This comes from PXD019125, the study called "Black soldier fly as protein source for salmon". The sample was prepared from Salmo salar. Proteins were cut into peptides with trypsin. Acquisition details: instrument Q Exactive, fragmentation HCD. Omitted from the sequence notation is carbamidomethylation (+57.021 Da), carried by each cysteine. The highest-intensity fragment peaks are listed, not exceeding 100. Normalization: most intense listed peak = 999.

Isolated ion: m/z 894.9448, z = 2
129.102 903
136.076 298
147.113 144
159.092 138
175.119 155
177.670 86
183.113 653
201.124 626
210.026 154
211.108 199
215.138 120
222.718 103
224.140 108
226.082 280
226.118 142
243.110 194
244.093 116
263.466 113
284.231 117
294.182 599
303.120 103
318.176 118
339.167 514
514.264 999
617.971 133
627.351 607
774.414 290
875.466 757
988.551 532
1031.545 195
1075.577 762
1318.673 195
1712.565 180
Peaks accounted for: y1+ +K at 147.113 | y2+ +F at 294.182 | y4+ +GY at 514.264 | y5+ +L at 627.351 | y6+ +F at 774.414 | y7+ +T at 875.466 | y8+ +L at 988.551 | y9+ +S at 1075.577 | y11+ +NE at 1318.673 | y1-H2O+ at 129.102 | b2-H2O+ at 211.108 | b3-H2O+ at 339.167 | a2+ at 201.124 | int(LT) at 215.138 | int(NE-H2O) at 226.082 | int(QN) at 243.110 | int(NE) at 244.093 | immonium Y at 136.076
ID: EVQNNESLTFLGYFK (0.50); alternatively EVQNNESITFLGYFK (0.50)
Precursor neutral mass: 1787.875 Da